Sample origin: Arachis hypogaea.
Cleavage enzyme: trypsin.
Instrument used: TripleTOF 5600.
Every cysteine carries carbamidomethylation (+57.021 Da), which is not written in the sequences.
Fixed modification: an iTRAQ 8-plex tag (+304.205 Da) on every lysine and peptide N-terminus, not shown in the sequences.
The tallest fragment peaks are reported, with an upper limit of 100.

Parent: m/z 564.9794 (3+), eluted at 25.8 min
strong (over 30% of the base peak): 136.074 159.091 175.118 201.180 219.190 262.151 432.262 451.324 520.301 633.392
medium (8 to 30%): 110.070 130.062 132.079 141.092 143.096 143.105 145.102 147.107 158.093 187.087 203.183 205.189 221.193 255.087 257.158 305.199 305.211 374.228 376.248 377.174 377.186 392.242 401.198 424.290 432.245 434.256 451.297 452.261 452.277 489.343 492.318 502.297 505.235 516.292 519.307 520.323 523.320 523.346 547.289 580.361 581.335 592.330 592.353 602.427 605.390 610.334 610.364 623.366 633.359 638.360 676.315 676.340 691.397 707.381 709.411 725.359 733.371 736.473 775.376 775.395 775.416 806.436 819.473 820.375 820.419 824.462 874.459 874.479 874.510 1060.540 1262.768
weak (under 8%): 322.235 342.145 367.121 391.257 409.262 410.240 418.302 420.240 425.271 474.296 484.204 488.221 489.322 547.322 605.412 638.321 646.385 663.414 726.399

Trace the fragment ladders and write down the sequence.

Precursor m/z 564.9794 at 3+ works out to 1691.916 Da neutral mass.

We read the y series from the C-terminus, starting from water plus a proton (19.018):
y1 175.118: +156.100 = R
y? 432.262: +257.144 = tentatively R + T, order unknown
y? 547.289: +115.027 = D
y? 676.315: +129.026 = E
y? 775.395: +99.080 = V
y? 874.459: +99.064 = V
y? 1060.540: +186.081 = W
From: last y ion; to: whole peptide (MH+); difference: 632.38 = unidentified residues

b ladder as read from the N-terminus, with a proton (1.007) as the base:
b1 392.242: +391.235 = S with the terminal +304.21
b2 520.301: +128.059 = Q
b3 633.392: +113.091 = L/I
b4 819.473: +186.081 = W

Partial sequence: SQLWVVED[257.144]R. Any L could be I.

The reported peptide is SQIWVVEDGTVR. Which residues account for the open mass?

- GTV: calculated 257.138, observed 257.144
Peptide mass: 1691.915 Da (calculated).

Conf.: firm
Peak identities: y1-NH3 (158.093) | W immonium (159.091) | y1 (175.118) | y2-NH3 (257.158) | cleaved tag (305.211) | b1 (392.242) | y4 (432.262) | b2-H2O (502.297) | b2 (520.301) | y5 (547.289) | a3 (605.390) | b3 (633.392) | y6 (676.315) | y7 (775.395) | b4 (819.473) | y8 (874.459) | y9 (1060.540)